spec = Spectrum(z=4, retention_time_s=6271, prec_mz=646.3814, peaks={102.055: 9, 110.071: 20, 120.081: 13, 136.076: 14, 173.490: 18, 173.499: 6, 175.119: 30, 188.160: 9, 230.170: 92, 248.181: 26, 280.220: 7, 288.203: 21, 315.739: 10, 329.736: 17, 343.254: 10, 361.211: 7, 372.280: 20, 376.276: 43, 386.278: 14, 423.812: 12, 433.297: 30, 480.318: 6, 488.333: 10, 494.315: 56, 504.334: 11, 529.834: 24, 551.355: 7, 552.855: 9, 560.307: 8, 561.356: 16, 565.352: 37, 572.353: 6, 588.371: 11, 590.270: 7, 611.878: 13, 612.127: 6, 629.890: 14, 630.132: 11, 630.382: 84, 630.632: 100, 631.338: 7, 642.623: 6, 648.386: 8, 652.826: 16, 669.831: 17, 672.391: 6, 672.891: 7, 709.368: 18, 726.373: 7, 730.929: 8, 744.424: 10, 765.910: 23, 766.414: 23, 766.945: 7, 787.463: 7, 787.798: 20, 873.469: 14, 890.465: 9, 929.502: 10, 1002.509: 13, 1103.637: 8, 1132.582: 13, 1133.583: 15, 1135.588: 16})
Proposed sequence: [+229.1629]-K[+229.1629]AITDAAMM[+15.9949]AEELK[+229.1629]K[+229.1629] (prob. 50%); [+229.1629]-K[+229.1629]AITDAAM[+15.9949]MAEELK[+229.1629]K[+229.1629] (prob. 50%)
These differ only in where the modification sits.
Annotated peaks (best match): E immonium (102.055), tag ion (230.170), b2^2 (329.736), y1 (376.276), b3^2 (386.278), y3^2 (423.812), y4^2 (488.333), b5^2 (494.315), b6^2 (529.834), y5^2 (552.855), b7^2 (565.352), y6^2 (588.371), precursor-CH4SO^4 (630.382), precursor-CH4SO^4 13C (630.632)

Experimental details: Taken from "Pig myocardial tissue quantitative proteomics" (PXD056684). The sample is from Sus scrofa domesticus. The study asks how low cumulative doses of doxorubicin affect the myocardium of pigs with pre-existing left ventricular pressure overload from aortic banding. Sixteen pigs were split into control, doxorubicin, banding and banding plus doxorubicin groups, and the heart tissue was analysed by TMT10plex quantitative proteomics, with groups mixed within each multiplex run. Conditions of this sample: strain: Large White; material: myocardial tissue. Protease: trypsin. The spectra come from Orbitrap Fusion, and fragmentation was by HCD.